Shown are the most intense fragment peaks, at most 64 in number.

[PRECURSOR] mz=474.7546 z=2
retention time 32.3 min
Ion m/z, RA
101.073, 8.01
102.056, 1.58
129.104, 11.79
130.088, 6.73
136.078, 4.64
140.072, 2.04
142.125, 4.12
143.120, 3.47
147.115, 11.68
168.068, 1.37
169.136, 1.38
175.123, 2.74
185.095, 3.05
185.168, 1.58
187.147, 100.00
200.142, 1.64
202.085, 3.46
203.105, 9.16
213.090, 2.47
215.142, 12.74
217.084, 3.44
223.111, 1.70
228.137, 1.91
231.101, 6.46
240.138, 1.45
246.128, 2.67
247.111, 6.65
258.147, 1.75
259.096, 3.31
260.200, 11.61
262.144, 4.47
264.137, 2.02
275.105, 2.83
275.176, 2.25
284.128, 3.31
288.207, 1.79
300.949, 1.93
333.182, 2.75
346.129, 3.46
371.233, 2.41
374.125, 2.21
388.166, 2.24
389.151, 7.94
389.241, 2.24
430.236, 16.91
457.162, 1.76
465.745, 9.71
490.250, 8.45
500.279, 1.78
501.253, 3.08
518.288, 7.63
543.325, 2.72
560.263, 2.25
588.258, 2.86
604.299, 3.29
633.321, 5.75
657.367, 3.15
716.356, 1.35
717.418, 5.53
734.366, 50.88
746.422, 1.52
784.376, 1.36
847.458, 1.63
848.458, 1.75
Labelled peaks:
147.115	y1 +K
260.200	y2 +I
389.241	y3 +E
518.288	y4 +E
633.321	y5 +D
734.366	y6 +T
847.458	y7 +I
215.142	b2 +TI
560.263	b5 +TDE
129.104	y1-H2O
130.088	y1-NH3
371.233	y3-H2O
500.279	y4-H2O
716.356	y6-H2O
784.376	b7-H2O
187.147	a2
465.745	prec-H2O^2
217.084	int TD
231.101	int EE-CO
259.096	int EE
346.129	int TDE
374.125	int DEE
102.056	E immonium
848.458	y7+i
Matches: {"TITDEEIK": "99%"}
Modified residues: none; Formula: C40H69N9O17; Theoretical neutral mass: 947.4811 Da; Precursor error: +14.2 ppm; Bond coverage: 7 of 7; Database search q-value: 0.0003; Source protein: ABC transporter ATP-binding protein (RAK27_10390, A0AAW9K749); Protein's organism: Carnobacterium maltaromaticum; Stretches of unproven order: none

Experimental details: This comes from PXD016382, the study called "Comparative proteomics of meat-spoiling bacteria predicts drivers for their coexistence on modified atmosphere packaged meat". Sample details: material: bacterial cells; medium: meat simulation medium; time: exponential growth phase. The digestion used trypsin. Acquired on Q Exactive HF-X with HCD.